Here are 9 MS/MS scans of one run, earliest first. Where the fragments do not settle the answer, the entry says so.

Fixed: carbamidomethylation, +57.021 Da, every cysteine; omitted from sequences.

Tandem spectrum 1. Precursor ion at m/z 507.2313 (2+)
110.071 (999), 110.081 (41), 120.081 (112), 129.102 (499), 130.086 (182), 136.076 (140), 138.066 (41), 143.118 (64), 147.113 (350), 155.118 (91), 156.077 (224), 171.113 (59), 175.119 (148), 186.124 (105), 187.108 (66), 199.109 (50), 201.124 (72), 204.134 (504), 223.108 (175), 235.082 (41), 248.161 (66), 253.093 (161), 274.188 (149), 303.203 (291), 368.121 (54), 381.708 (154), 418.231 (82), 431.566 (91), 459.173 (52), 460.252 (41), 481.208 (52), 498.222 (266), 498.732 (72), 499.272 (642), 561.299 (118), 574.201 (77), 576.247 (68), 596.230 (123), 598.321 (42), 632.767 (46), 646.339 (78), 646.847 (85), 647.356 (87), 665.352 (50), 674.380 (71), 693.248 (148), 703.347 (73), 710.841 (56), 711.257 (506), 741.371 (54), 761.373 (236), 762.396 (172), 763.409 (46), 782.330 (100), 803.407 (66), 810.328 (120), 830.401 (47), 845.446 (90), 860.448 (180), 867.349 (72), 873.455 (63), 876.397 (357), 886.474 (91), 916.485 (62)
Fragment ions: 147.113 y1 +K, 204.134 y2 +G, 303.203 y3 +V, 418.231 y4 +D, 646.339 y6 +LD, 761.373 y7 +D, 876.397 y8 +N[Deamidated], 253.093 b2 +HN[Deamidated], 368.121 b3 +D, 481.208 b4 +L, 596.230 b5 +D, 711.257 b6 +D, 810.328 b7 +V, 867.349 b8 +G, 129.102 y1-H2O, 130.086 y1-NH3, 186.124 y2-H2O, 187.108 y2-NH3, 235.082 b2-H2O, 693.248 b6-H2O, 782.330 a7, 498.222 precursor-H2O++, 459.173 int N[Deamidated]DLD, 110.071 Imm-H
Candidate: HN[Deamidated]DLDDVGK
Estimated confidence: 0.99

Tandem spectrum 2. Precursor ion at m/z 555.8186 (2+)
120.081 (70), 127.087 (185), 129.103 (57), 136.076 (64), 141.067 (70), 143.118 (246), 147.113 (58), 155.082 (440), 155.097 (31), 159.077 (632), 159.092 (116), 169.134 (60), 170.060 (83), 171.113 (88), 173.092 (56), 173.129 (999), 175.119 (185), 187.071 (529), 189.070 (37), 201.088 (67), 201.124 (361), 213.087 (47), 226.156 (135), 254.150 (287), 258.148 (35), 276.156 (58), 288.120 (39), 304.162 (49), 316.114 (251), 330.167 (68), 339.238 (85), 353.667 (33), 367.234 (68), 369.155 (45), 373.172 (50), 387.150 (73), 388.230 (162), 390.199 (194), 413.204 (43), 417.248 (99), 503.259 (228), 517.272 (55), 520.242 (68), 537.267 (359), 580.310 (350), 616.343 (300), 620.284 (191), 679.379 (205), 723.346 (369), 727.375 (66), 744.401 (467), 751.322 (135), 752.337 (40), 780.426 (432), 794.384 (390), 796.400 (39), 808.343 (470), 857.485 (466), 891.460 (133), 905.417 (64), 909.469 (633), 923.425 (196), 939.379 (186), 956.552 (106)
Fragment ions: 175.119 y1 +R, 388.230 y3 +NV, 503.259 y4 +N[Deamidated], 616.343 y5 +L, 744.401 y6 +Q, 857.485 y7 +L, 956.552 y8 +V, 155.082 b2 +GP, 254.150 b3 +V, 367.234 b4 +L, 727.375 y6-NH3, 127.087 a2, 226.156 a3, 339.238 a4
Candidate: GPVLQLN[Deamidated]NVR
Estimated confidence: 0.98

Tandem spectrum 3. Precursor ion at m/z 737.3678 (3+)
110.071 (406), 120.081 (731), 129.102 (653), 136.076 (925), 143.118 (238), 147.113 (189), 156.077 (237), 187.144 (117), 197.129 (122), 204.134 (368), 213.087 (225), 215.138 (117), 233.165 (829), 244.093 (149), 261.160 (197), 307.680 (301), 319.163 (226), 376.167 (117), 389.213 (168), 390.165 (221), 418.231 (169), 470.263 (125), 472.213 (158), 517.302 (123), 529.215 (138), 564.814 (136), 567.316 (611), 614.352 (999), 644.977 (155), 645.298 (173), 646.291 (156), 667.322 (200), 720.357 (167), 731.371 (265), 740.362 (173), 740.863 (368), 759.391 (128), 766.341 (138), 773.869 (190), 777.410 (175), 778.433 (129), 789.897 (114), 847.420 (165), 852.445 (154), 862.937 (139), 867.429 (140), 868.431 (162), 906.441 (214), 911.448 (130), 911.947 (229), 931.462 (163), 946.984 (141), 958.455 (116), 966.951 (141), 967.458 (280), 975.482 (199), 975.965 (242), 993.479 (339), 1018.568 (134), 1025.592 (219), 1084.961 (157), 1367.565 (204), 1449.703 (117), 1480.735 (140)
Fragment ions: 147.113 y1 +K, 470.263 y4 +PPE, 567.316 y5 +P, 852.445 y8 +N[Deamidated]GL, 740.362 y14++, 789.897 y15++ +V, 911.448 y17++ +EN, 975.482 y18++ +Q, 261.160 b2 +FI, 389.213 b3 +Q, 731.371 b6 +ENV, 129.102 y1-H2O, 966.951 y18-NH3++, 233.165 a2, 110.071 Imm-H, 120.081 Imm-F, 911.947 y17++ isotope, 967.458 y18-NH3++ isotope
Candidate: FIQENVFSAANHN[Deamidated]GLPPPEK
Estimated confidence: 0.85

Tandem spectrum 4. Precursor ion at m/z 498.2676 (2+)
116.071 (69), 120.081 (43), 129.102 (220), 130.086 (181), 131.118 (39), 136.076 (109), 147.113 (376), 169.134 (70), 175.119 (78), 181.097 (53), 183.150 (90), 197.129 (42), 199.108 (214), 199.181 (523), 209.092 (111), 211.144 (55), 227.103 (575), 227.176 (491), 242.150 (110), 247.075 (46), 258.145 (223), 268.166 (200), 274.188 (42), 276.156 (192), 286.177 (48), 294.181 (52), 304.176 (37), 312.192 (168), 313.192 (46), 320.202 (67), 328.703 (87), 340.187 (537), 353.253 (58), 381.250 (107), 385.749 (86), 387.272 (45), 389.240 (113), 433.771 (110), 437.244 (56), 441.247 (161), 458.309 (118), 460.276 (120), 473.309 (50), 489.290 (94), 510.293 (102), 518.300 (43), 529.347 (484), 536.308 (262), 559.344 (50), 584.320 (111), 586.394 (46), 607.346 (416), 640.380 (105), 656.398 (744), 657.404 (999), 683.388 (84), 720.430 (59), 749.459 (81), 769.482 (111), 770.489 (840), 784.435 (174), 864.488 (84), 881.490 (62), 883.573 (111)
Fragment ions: 147.113 y1 +K, 473.309 y5, 586.394 y6 +L, 749.459 y7 +Y, 864.488 y8 +D, 247.075 b2 +MD, 129.102 y1-H2O, 130.086 y1-NH3, 136.076 Imm-Y
Candidate: MDYLAALAK
Estimated confidence: 0.85

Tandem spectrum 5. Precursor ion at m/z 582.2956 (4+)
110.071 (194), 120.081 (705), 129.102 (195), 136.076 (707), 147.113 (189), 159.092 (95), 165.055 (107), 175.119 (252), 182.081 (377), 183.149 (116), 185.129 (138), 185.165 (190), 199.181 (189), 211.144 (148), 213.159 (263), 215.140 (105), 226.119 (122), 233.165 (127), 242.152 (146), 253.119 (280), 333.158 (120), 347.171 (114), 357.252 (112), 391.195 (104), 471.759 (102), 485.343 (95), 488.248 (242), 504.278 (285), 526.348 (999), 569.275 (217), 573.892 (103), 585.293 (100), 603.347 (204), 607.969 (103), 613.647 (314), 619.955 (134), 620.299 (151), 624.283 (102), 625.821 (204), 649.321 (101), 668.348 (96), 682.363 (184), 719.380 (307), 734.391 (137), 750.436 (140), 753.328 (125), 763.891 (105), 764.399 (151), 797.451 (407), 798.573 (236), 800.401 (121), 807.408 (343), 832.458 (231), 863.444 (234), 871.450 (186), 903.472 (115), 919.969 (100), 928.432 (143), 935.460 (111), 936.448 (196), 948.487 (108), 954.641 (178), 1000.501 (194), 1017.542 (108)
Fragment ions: 175.119 y1 +R, 391.195 y3 +TD, 504.278 y4 +I, 603.347 y5 +V, 734.391 y6 +M, 871.450 y7 +H, 1000.501 y8 +E, 569.275 y9++ +H, 625.821 y10++ +I, 682.363 y11++ +L, 763.891 y12++ +Y, 807.408 y13++ +S, 919.969 y15++ +PQ, 613.647 y15+++, 488.248 b5, 585.293 b6 +P, 800.401 b8 +QS, 110.071 Imm-H, 136.076 Imm-Y, 764.399 y12++ isotope
Candidate: AGT[Dehydrated]YLPQSYLIHEHMVITDR
Estimated confidence: 0.85

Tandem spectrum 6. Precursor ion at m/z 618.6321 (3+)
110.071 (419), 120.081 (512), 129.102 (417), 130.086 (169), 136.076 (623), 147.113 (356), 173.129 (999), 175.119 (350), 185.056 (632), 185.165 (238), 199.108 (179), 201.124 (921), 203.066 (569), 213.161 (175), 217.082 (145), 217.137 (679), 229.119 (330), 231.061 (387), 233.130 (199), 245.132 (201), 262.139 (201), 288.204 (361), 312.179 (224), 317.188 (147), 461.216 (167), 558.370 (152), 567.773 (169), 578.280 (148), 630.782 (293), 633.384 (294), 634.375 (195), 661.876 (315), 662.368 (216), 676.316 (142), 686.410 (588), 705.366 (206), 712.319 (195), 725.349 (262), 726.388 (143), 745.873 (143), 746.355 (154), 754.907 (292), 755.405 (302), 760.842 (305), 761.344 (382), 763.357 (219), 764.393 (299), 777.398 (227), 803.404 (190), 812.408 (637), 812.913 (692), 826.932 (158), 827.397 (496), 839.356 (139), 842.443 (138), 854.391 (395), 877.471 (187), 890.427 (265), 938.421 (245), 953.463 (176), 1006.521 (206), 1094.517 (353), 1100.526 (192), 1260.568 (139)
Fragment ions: 147.113 y1 +K, 262.139 y2 +D, 686.410 y6, 661.876 y12++, 726.388 y13++ +E, 754.907 y14++ +G, 812.408 y15++ +N[Deamidated], 231.061 b2 +DD, 854.391 b16++, 129.102 y1-H2O, 130.086 y1-NH3, 803.404 y15-H2O++, 203.066 a2, 110.071 Imm-H, 755.405 y14++ isotope, 812.913 y15++ isotope
Candidate: DDN[Deamidated]GEATDHLVPTILDK
Estimated confidence: 0.90

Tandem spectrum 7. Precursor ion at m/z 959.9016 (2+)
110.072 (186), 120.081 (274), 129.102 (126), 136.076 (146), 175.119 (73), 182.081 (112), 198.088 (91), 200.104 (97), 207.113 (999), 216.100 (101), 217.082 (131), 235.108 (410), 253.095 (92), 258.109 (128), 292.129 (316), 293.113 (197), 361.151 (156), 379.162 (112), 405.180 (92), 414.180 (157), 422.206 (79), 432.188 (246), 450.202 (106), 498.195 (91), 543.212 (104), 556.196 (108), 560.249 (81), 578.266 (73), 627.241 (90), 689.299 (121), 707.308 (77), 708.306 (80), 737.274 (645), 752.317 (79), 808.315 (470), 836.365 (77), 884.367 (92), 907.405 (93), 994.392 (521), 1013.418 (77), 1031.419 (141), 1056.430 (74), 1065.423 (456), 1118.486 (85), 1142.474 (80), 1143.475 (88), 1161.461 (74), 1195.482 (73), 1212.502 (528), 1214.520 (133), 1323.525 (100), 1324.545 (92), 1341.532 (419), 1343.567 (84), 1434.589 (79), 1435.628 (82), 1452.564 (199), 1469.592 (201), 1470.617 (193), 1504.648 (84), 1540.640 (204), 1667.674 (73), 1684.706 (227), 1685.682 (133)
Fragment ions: 182.081 y1 +Y, 737.274 y6, 808.315 y7 +A, 994.392 y8 +W, 1065.423 y9 +A, 1212.502 y10 +F, 1341.532 y11 +E, 1469.592 y12 +Q, 1540.640 y13 +A, 1684.706 y15 +GS, 235.108 b2 +SF, 292.129 b3 +G, 379.162 b4 +S, 450.202 b5 +A, 578.266 b6 +Q, 707.308 b7 +E, 1434.589 b13, 293.113 y2-H2O, 1323.525 y11-H2O, 1452.564 y12-NH3, 1667.674 y15-NH3, 361.151 b4-H2O, 432.188 b5-H2O, 560.249 b6-H2O, 689.299 b7-H2O, 836.365 b8-H2O, 907.405 b9-H2O, 752.317 b14-H2O++, 207.113 a2, 422.206 a5, 198.088 int GSA-H2O, 200.104 int AQ, 216.100 int GSA, 217.082 int SE, 253.095 int HD, 258.109 int QE, 405.180 int QEF, 110.072 Imm-H, 120.081 Imm-F, 136.076 Imm-Y
Candidate: SFGSAQEFAWAHDSSEY
Estimated confidence: 0.99

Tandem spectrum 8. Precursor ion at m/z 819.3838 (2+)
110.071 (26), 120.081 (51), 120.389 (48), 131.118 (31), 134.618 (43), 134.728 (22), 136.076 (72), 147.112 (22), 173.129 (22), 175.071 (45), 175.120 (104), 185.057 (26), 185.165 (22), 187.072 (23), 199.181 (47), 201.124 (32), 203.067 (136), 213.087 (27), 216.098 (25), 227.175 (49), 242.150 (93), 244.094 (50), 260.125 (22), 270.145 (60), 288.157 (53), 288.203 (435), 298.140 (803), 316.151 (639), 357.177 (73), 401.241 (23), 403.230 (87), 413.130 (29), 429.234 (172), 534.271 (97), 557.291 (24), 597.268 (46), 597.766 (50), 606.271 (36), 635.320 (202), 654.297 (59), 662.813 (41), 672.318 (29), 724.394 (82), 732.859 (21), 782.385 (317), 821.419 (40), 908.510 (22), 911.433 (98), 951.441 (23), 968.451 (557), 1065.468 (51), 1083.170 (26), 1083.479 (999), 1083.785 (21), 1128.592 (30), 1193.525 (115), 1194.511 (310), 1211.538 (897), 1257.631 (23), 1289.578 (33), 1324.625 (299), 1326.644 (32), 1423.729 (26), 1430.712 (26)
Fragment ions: 175.120 y1 +R, 288.203 y2 +L, 403.230 y3 +D, 203.067 b2 +DS, 316.151 b3 +L, 429.234 b4 +L, 557.291 b5 +Q, 672.318 b6 +D, 185.057 b2-H2O, 298.140 b3-H2O, 175.071 a2, 288.157 a3, 401.241 a4, 357.177 int LQD, 120.081 Imm-F
Candidate: DSLLQDGEFT[Dehydrated]M[Oxidation]DLR
Estimated confidence: 0.65
Other candidates: DSLLQDGE[Dehydrated]FTM[Oxidation]DLR, 0.20
These differ only in where the modification sits.

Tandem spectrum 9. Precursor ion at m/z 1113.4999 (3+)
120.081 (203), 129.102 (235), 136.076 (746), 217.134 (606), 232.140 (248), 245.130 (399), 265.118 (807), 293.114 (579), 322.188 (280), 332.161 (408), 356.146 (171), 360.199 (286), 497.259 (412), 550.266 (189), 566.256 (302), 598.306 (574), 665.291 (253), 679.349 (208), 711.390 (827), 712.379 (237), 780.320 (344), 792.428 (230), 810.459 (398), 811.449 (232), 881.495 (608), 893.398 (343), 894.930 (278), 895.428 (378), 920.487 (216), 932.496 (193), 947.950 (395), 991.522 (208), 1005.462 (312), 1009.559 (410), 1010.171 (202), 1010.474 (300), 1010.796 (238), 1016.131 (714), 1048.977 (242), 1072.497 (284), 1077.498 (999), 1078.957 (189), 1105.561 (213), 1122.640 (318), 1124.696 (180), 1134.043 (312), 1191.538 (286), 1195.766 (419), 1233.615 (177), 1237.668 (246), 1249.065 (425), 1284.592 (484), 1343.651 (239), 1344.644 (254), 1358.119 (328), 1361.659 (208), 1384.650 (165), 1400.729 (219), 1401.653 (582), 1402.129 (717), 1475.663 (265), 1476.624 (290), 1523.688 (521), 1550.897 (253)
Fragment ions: 232.140 y2 +GR, 360.199 y3 +Q, 497.259 y4 +H, 598.306 y5 +T, 711.390 y6 +L, 810.459 y7 +V, 881.495 y8 +A, 1009.559 y9 +Q, 1122.640 y10 +L, 1237.668 y11 +D, 1400.729 y12 +Y, 947.950 y16++, 1005.462 y17++ +N[Deamidated], 1048.977 y18++ +S, 1077.498 y19++ +G, 1191.538 y21++ +DI, 1249.065 y22++ +D, 1358.119 y24++ +FA, 1523.688 y27++ +PFS, 1016.131 y27+++, 293.114 b2 +YE, 265.118 a2, 217.134 int PF-CO, 245.130 int PF, 332.161 int PFS, 550.266 int PFSFA, 665.291 int PFSFAD, 120.081 Imm-F, 136.076 Imm-Y
Candidate: YEPFSFADDIGSN[Deamidated]NCGYYDLQAVLTHQGR
Estimated confidence: 0.90
Other candidates: YEPFSFADDIGSNN[Deamidated]CGYYDLQAVLTHQGR, 0.05
These differ only in where the modification sits.

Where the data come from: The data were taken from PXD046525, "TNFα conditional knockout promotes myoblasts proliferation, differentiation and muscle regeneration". Source organism: Mus musculus. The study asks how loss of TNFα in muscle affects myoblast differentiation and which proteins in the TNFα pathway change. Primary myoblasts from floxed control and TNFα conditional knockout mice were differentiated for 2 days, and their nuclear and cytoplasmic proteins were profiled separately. Experimental condition: material: primary myoblasts; genotype: floxed control (Tnf flox); time: 2 days differentiation; extract: cytoplasmic protein fraction. Digested with trypsin. Acquired on Orbitrap Exploris 480 with HCD.